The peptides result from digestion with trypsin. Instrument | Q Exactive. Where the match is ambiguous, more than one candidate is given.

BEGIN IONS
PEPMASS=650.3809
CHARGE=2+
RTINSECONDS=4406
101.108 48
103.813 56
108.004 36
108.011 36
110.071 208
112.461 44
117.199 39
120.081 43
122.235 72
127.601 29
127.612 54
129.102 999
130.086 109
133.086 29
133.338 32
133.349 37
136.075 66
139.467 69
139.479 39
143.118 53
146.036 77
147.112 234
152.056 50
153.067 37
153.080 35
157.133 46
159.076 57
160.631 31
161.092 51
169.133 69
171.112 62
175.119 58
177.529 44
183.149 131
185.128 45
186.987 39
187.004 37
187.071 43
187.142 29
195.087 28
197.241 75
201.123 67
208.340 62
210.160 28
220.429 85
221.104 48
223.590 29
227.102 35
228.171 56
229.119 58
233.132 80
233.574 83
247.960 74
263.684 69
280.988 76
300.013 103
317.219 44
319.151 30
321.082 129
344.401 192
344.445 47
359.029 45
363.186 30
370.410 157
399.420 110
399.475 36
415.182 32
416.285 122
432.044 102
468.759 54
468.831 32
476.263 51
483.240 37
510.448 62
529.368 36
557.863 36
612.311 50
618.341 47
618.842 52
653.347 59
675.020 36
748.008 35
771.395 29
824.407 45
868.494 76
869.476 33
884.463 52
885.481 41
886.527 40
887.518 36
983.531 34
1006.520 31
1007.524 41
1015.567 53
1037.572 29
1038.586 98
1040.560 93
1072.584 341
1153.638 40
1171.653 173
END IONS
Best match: KVGEEVEIVGIK (0.99)
PTMs: none
Molecular formula: C58H102N14O19
Matched intensity: 35%
Backbone bonds with an ion: 9 of 11
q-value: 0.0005
Precursor neutral mass: 1298.747 Da
Termini: one end was not made by the enzyme
Order not shown by the fragments: E5-E7
Matched peaks:
101.108: a1
129.102: y1-H2O
130.086: y1-NH3
147.112: y1
210.160: b2-H2O
228.171: b2
317.219: y3
415.182: int VGEE
416.285: y4
529.368: y5
771.395: b7
884.463: b8
886.527: y8
983.531: b9
1015.567: y9
1040.560: b10
1072.584: y10
1153.638: b11
1171.653: y11